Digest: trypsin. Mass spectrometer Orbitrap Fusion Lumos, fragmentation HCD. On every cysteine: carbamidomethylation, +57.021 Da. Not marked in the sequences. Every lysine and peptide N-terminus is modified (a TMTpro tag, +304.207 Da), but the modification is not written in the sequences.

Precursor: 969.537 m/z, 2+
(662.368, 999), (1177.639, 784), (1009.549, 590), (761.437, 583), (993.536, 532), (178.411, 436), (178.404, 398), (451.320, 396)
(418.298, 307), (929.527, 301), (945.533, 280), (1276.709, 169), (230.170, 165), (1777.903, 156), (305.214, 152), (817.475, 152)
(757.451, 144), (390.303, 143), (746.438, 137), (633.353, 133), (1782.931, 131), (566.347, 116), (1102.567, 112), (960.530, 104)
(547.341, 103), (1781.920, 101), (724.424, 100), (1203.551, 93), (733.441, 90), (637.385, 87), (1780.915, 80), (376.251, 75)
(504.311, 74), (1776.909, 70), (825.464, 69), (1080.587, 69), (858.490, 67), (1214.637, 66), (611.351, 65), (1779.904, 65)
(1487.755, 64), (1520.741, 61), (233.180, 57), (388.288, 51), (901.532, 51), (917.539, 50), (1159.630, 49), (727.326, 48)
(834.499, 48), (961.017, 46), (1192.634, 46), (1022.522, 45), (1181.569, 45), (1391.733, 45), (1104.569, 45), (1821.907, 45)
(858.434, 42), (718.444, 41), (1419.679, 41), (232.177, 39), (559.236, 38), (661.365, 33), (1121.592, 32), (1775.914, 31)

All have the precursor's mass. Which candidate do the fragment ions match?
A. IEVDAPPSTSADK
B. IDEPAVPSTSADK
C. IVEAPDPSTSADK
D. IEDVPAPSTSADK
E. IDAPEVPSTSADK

Answer: D

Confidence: 0.99
Peaks accounted for:
662.368: b3+
1177.639: y9+
1009.549: y7+
761.437: b4+
451.320: y1+
418.298: b1+
929.527: b6+
1276.709: y10+
305.214: intact tag
390.303: a1+
566.347: y2+
960.530: precursor-H2O++
547.341: b2+
733.441: a4+
637.385: y3+
825.464: y5+
1080.587: y8+
858.490: b5+
1487.755: b12+
901.532: a6+
1159.630: y9-H2O+
961.017: precursor-NH3++
1391.733: y11+
559.236: int(PSTSAD)